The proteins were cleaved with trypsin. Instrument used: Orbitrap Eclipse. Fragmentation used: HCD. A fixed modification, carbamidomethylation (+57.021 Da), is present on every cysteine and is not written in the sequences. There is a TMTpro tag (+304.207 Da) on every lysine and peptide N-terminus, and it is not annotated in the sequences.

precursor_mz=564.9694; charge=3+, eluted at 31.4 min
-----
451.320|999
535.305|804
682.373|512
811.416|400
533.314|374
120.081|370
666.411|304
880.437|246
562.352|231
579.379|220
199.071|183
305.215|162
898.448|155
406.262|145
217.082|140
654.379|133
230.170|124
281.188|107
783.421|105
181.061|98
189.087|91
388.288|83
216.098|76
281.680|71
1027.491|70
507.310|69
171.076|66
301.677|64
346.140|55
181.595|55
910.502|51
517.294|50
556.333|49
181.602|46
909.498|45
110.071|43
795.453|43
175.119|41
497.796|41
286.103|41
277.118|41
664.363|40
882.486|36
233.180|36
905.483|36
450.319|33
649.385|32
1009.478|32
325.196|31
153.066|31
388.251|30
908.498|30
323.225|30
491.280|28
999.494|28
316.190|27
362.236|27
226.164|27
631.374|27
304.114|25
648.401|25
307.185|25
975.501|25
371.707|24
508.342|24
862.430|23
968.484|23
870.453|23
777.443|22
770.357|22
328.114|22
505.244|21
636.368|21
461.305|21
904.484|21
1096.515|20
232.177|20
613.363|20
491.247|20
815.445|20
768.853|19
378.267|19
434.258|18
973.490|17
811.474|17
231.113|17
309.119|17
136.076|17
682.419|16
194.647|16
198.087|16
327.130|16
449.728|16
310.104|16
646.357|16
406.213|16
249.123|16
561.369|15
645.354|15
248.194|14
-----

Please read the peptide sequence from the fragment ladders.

Precursor (3+) at m/z 564.9694: neutral mass 1691.886 Da.

We read the y series from the C-terminus, starting from water plus a proton (19.018):
y1 451.320: +432.302 = K(+304.21)
y2 579.379: +128.059 = Q
y3 666.411: +87.032 = S
y4 795.453: +129.042 = E
y5 882.486: +87.033 = S
Intact peptide (MH+) less the final y ion: 810.41 = a gap of unknown composition

Stepping through the b ions from the N-terminus, beginning from a proton (1.007):
b1 406.262: +405.255 = T with the terminal +304.21
b2 535.305: +129.043 = E
b3 682.373: +147.068 = F
b4 811.416: +129.043 = E
b5 898.448: +87.032 = S
b6 1027.491: +129.043 = E
The gap from the last b ion to the whole peptide (MH+, less water) is 647.39, which corresponds to a gap of unknown composition

Answer: the peptide is TEFESESQK, with calculated mass 1691.886 Da.

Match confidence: firm
Ion assignments: 451.320 [y1] | 226.164 [y1++] | 579.379 [y2] | 666.411 [y3] | 795.453 [y4] | 882.486 [y5] | 406.262 [b1] | 535.305 [b2] | 682.373 [b3] | 811.416 [b4] | 898.448 [b5] | 1027.491 [b6] | 561.369 [y2-H2O] | 562.352 [y2-NH3] | 281.680 [y2-NH3++] | 648.401 [y3-H2O] | 649.385 [y3-NH3] | 325.196 [y3-NH3++] | 777.443 [y4-H2O] | 517.294 [b2-H2O] | 664.363 [b3-H2O] | 880.437 [b5-H2O] | 1009.478 [b6-H2O] | 1096.515 [b7-H2O] | 378.267 [a1] | 507.310 [a2] | 654.379 [a3] | 783.421 [a4] | 870.453 [a5] | 999.494 [a6] | 189.087 [int(ES-CO)] | 198.087 [int(SQ-H2O)] | 199.071 [int(ES-H2O)] | 216.098 [int(SQ)] | 217.082 [int(ES)] | 249.123 [int(EF-CO)] | 277.118 [int(EF)] | 286.103 [int(SES-H2O)] | 304.114 [int(SES)] | 120.081 [F immonium] | 305.215 [intact tag]